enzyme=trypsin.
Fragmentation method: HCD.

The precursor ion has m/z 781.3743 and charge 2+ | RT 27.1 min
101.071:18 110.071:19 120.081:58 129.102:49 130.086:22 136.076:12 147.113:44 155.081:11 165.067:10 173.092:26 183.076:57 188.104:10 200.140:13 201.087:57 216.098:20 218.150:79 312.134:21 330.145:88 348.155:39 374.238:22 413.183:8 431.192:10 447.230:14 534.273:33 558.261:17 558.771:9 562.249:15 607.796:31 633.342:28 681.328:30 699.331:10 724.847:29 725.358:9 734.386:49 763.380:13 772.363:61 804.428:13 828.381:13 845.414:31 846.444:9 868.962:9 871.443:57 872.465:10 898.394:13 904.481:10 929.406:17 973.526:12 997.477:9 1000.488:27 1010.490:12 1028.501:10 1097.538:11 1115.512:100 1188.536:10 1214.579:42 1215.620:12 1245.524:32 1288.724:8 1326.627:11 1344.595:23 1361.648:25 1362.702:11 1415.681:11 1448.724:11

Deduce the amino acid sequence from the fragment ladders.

The precursor's neutral mass is 1560.734 Da, given m/z 781.3743 and charge 2+.

y ions read from the C-terminal end; the starting point is water plus a proton (19.018):
y1 147.113: +128.095 = K
y2 218.150: +71.037 = A
y 374.238: +156.088 = a gap that may be R, or G + V (this step gives no order)
y 534.273: +160.035 = C(+57.02)
y 633.342: +99.069 = V
y 734.386: +101.044 = T
y 871.443: +137.057 = H
y 1000.488: +129.045 = E
y 1115.512: +115.024 = D
y 1214.579: +99.067 = V
y 1361.648: +147.069 = F
How far from the last y ion to MH+? 200.09 = a gap that may be A + E (this step gives no order)

Start at 1.007 (a proton) and follow the b series from the N-terminus:
b2 201.087: +200.080 = a gap that may be A + E (this step gives no order)
b3 348.155: +147.068 = F
b4 447.230: +99.075 = V
b5 562.249: +115.019 = D
b 929.406: +367.157 = unidentified residues
b 1245.524: +316.118 = a gap that may be C(+57.02) + R (this step gives no order)
b 1344.595: +99.071 = V
Taking water and the last b ion from MH+ leaves 199.14 = a gap that may be A + K (this step gives no order)

Between the cleavages of b 1245.524 and y 374.238, by the precursor mass: 57.01 = G

From these steps alone: [gap 200.080]FVDEHTVC[+57.0215]GVAK.

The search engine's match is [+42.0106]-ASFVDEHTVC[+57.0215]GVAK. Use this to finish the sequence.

Gap 200.080 -> [+42.0106]-AS (200.080)
Total: 1560.724 Da calculated, 1560.734 Da from the precursor.

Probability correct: 0.99
Interpreted peaks: 147.113 [y1], 218.150 [y2], 374.238 [y4], 534.273 [y5], 633.342 [y6], 734.386 [y7], 871.443 [y8], 1000.488 [y9], 1115.512 [y10], 558.261 [y10^2], 1214.579 [y11], 607.796 [y11^2], 1361.648 [y12], 681.328 [y12^2], 724.847 [y13^2], 201.087 [b2], 348.155 [b3], 447.230 [b4], 562.249 [b5], 929.406 [b8], 1245.524 [b11], 1344.595 [b12], 129.102 [y1-18], 130.086 [y1-17], 200.140 [y2-18], 183.076 [b2-18], 330.145 [b3-18], 173.092 [a2], 772.363 [precursor-18^2], 110.071 [immonium H], 120.081 [immonium F]